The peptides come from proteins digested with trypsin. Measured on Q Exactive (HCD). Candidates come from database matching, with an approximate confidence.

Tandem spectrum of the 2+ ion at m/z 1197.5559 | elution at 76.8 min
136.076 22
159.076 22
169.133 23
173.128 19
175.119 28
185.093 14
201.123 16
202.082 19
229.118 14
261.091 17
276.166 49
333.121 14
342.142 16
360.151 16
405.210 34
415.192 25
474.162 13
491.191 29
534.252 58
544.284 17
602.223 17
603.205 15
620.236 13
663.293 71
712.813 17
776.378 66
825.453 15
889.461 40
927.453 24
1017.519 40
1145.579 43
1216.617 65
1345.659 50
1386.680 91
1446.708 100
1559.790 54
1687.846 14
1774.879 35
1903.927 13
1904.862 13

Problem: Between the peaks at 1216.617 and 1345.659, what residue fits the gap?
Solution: The match is glutamate (E): gap 129.042, residue mass 129.043.

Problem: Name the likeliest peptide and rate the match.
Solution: SASNMESQLTEAQQLLEEETR
Chance of being right: 99%

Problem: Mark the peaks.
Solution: [(175.12, "y1 +R"), (276.17, "y2 +T"), (405.21, "y3 +E"), (534.25, "y4 +E"), (663.29, "y5 +E"), (776.38, "y6 +L"), (889.46, "y7 +L"), (1017.52, "y8 +Q"), (1145.58, "y9 +Q"), (1216.62, "y10 +A"), (1345.66, "y11 +E"), (1446.71, "y12 +T"), (1559.79, "y13 +L"), (1687.85, "y14 +Q"), (1774.88, "y15 +S"), (1903.93, "y16 +E"), (159.08, "b2 +SA"), (360.15, "b4 +SN"), (491.19, "b5 +M"), (620.24, "b6 +E"), (342.14, "b4-H2O"), (474.16, "b5-NH3"), (602.22, "b6-H2O"), (603.21, "b6-NH3"), (202.08, "internal SN"), (261.09, "internal ME"), (333.12, "internal SNM")]

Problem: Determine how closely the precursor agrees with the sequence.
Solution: The error is -1.8 ppm relative to the theoretical m/z of 1197.5581.

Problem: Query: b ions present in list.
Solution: b2, b4, b5 and b6.